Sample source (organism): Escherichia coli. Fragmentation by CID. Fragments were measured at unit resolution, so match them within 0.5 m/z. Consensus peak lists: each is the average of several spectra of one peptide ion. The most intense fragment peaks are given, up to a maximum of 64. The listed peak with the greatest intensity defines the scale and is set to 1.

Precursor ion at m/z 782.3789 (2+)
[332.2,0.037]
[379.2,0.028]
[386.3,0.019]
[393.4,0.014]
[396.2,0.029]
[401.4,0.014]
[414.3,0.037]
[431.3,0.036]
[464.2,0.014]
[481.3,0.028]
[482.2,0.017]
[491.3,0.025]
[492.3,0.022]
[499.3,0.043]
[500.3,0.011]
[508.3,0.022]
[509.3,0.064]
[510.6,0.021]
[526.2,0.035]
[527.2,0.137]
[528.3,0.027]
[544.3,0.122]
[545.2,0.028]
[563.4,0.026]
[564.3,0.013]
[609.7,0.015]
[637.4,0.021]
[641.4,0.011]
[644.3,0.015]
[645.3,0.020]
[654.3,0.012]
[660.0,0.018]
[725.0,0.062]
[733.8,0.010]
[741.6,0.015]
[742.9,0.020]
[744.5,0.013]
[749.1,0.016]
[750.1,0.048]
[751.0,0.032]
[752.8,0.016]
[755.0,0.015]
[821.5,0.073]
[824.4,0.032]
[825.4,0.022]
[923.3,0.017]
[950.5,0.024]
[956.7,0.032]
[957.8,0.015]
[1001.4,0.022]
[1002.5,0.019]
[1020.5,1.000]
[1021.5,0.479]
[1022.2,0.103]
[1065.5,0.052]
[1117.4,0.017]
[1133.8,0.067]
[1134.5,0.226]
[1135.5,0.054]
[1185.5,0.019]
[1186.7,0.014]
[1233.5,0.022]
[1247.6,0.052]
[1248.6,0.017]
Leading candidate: SSAANIPVNM[+15.9949]ALCEK [very strong]
Mods: oxidation on M10
Formula: C64H110N18O23S2
Theoretical neutral mass: 1562.7433 Da
Share of listed intensity explained: 59%
Cleavages seen: 8 of 14
Source protein: Serine/threonine transporter SstT (sstT, P0AGE4)
Interpreted peaks:
379.2 → y3
414.3 → b5-17
431.3 → b5
492.3 → y4
526.2 → b6-18
527.2 → b6-17
528.3 → b6-17 isotope
544.3 → b6
545.2 → b6 isotope
563.4 → y5
641.4 → b7
824.4 → y7
1001.4 → b10
1020.5 → y9
1021.5 → y9 isotope
1247.6 → y11
1248.6 → y11 isotope